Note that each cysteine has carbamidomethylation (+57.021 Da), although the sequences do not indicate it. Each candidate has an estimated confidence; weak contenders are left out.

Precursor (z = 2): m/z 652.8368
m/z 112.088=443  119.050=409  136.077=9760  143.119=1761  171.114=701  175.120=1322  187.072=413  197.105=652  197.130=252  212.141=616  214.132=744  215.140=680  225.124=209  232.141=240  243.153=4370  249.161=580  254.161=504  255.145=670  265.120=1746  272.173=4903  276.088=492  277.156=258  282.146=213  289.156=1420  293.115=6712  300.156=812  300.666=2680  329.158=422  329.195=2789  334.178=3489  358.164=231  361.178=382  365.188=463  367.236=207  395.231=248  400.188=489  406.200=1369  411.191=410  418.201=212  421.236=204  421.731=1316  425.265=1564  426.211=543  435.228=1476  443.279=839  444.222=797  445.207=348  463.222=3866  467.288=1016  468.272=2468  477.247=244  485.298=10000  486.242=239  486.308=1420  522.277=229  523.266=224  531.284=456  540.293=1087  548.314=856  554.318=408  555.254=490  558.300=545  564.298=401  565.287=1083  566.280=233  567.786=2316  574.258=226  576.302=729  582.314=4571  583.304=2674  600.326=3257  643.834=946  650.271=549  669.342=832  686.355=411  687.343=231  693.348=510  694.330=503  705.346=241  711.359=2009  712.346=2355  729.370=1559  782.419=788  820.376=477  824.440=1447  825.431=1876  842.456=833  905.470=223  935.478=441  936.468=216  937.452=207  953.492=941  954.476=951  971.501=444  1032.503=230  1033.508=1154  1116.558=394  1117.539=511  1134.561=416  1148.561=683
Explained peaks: 175.120 y1, 272.173 y2, 485.298 y4, 600.326 y5, 300.666 y5^2, 729.370 y6, 365.188 y6^2, 842.456 y7, 421.731 y7^2, 971.501 y8, 1134.561 y9, 567.786 y9^2, 171.114 b2, 334.178 b3, 463.222 b4, 576.302 b5, 705.346 b6, 820.376 b7, 1033.508 b9, 254.161 y2-18, 255.145 y2-17, 467.288 y4-18, 468.272 y4-17, 583.304 y5-17, 711.359 y6-18, 712.346 y6-17, 824.440 y7-18, 825.431 y7-17, 953.492 y8-18, 954.476 y8-17, 477.247 y8-18^2, 1116.558 y9-18, 1117.539 y9-17, 445.207 b4-18, 558.300 b5-18, 687.343 b6-18, 143.119 a2, 435.228 a4, 548.314 a5, 643.834 prec-18^2, 214.132 GR internal, 249.161 LY-28 internal, 265.120 YE-28 internal, 277.156 LY internal, 293.115 YE internal, 329.158 N[+0.9840]GR internal, 358.164 IEN[+0.9840] internal, 406.200 LYE internal, 426.211 N[+0.9840]GRP internal, 112.088 imm(R-17), 136.077 imm(Y)
Assignment: GLYEIEN[+0.9840]GRPR
Est. probability: 0.99
PTMs: deamidation on N7
Formula: C56H89N17O19
Precursor mass error: +5.3 ppm
Intensity explained: 71%
Protein: ADP-ribose pyrophosphatase, mitochondrial (NUDT9, Q9BW91)
Species: Homo sapiens

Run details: Sample organism: Homo sapiens. Which fragmentation method? HCD.